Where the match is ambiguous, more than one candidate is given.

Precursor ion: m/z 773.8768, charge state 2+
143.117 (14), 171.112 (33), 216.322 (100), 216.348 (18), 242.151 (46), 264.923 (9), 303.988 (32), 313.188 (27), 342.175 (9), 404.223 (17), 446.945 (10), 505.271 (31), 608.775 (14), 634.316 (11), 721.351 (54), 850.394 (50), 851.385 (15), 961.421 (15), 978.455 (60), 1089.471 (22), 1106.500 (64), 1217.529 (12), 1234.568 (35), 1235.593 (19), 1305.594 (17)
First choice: VAAAQQQESETTQR
Chance of being right: 99%
Mods: none
Molecular formula: C61H103N21O26
Calculated mass: 1545.7383 Da
Intensity explained: 72%
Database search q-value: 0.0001
Protein: Rhodopsin, like isoform X1 (rhol, A0AC58GQV7)
Precursor neutral mass: 1545.739 Da
Order not shown by the fragments: V1-A2, T12-R14
Labelled peaks:
- 143.12: a2
- 171.11: b2
- 242.15: b3
- 313.19: b4
- 342.18: int. AAAQ
- 404.22: y3
- 505.27: y4
- 608.78: y10-18(2+)
- 634.32: y5
- 721.35: y6
- 850.39: y7
- 961.42: y8-17
- 978.46: y8
- 1089.47: y9-17
- 1106.50: y9
- 1217.53: y10-17
- 1234.57: y10
- 1305.59: y11

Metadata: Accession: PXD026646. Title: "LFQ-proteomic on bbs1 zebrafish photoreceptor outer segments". This one is from Danio rerio. Conditions of this sample: material: photoreceptor outer segments (retina); genotype: bbs1 knockout; time: adult, 5 months; extract: sucrose gradient enriched outer segments. The peptides come from proteins digested with trypsin. For these measurements the instrument was Q Exactive HF and fragmentation was done by HCD.